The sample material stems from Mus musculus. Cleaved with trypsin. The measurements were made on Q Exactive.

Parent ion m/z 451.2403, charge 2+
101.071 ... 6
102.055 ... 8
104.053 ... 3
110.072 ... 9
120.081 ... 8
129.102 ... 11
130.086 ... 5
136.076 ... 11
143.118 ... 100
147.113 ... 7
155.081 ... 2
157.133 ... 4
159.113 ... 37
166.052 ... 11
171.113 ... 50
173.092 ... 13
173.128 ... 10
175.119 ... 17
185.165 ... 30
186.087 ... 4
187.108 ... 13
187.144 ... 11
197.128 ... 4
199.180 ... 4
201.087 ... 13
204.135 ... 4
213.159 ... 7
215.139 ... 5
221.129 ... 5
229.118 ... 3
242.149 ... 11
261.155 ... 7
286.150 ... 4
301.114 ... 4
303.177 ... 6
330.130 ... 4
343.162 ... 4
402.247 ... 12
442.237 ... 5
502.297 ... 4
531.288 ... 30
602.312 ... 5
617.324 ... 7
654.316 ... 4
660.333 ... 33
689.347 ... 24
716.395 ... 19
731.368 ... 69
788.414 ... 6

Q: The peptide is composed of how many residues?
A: A total of 8 residues.

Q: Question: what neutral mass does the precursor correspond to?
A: 900.466 Da, the result of (m/z minus 1.00728) times 2.

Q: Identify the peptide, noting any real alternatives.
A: GLAEEVQR (prob. 99%)

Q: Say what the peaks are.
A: {"143.118": "a2", "731.368": "y6", "171.113": "b2", "660.333": "y5", "531.288": "y4", "175.119": "y1", "173.092": "int. AE-CO", "201.087": "int. AE", "402.247": "y3", "242.149": "b3", "102.055": "imm E", "101.071": "imm Q", "303.177": "y2", "442.237": "precursor-H2O++", "286.150": "y2-NH3", "330.130": "int. AEE", "229.118": "int. EV"}

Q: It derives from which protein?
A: Alpha-internexin (Ina, P46660), residues 170 to 177.

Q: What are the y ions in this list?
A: y1, y2, y3, y4, y5 and y6.